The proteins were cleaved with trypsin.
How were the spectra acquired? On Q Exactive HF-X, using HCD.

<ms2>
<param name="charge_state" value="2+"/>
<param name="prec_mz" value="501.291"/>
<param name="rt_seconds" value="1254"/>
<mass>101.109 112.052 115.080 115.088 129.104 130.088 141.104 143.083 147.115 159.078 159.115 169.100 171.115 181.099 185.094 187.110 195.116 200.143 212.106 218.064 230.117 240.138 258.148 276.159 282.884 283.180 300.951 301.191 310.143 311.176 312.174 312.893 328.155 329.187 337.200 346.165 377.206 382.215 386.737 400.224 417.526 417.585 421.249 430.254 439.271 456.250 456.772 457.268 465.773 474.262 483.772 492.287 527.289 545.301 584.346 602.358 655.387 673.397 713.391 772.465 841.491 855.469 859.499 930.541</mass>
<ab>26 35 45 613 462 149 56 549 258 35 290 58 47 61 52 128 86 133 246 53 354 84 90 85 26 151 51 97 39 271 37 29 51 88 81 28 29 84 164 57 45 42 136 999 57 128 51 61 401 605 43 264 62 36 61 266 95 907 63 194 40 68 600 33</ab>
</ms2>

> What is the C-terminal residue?
K (lysine).

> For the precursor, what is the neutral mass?
The value is 1000.567 Da, the product of (m/z − 1.00728) and 2.

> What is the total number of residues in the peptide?
The peptide is 10 residues long.

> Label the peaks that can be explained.
101.109: imm. K
115.088: a2
129.104: y1-H2O
130.088: y1-NH3
143.083: b2
147.115: y1
159.078: int AS
159.115: int SV-CO
169.100: int SV-H2O
171.115: int VA
187.110: int SV
200.143: int AK
212.106: b3-H2O
230.117: b3
258.148: y2-H2O
276.159: y2
301.191: a4
310.143: int PTE-H2O
311.176: b4-H2O
328.155: int PTE
329.187: b4
337.200: y6++
377.206: y3
382.215: b5-H2O
386.737: y7++
400.224: b5
421.249: y8-H2O++
430.254: y8++
456.250: y4-H2O
456.772: y9-H2O++
465.773: y9++
474.262: y4
492.287: prec-H2O++
584.346: y5-H2O
602.358: y5
655.387: y6-H2O
673.397: y6
772.465: y7
841.491: y8-H2O
855.469: b9
859.499: y8
930.541: y9

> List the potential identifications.
AASVAKPTEK 0.99